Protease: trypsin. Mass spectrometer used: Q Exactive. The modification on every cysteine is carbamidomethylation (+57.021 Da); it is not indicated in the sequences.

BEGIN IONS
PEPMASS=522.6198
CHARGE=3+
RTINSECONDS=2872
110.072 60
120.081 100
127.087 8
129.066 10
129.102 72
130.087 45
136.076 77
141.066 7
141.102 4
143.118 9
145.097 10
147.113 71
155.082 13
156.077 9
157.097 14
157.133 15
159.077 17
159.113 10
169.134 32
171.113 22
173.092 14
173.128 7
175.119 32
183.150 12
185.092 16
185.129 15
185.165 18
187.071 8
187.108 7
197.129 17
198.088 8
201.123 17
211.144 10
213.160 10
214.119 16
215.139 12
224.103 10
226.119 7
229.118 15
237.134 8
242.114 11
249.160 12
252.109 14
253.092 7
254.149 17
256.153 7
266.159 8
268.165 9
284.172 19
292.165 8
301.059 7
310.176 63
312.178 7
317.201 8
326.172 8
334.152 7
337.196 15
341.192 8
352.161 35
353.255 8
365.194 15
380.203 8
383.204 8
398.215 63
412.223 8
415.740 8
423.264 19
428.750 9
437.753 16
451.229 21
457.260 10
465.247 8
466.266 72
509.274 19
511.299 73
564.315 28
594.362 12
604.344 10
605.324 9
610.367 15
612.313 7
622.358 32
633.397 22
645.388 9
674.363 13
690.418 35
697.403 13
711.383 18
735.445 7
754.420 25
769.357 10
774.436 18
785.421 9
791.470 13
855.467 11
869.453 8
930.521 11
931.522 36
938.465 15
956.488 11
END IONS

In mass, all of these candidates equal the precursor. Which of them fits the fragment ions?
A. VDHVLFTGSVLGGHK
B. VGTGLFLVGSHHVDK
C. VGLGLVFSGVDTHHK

A (VDHVLFTGSVLGGHK). Totals of matched b and y ions: 17 for A, 3 for B and 3 for C.

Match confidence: 99%
Fragment annotation: imm. H (110.072), imm. F (120.081), y1-H2O (129.102), y1-NH3 (130.087), y1 (147.113), a2 (187.108), b4++ (226.119), internal GGH (252.109), y5++ (256.153), y2-H2O (266.159), y2 (284.172), b3-H2O (334.152), y3 (341.192), b3 (352.161), internal LGGH (365.194), y4-H2O (380.203), y4 (398.215), b4 (451.229), internal DHVL (465.247), y5 (511.299), b5 (564.315), y6 (610.367), y7 (697.403), b6 (711.383), y8 (754.420), y9 (855.467), b8 (869.453), b9-H2O (938.465), b9 (956.488)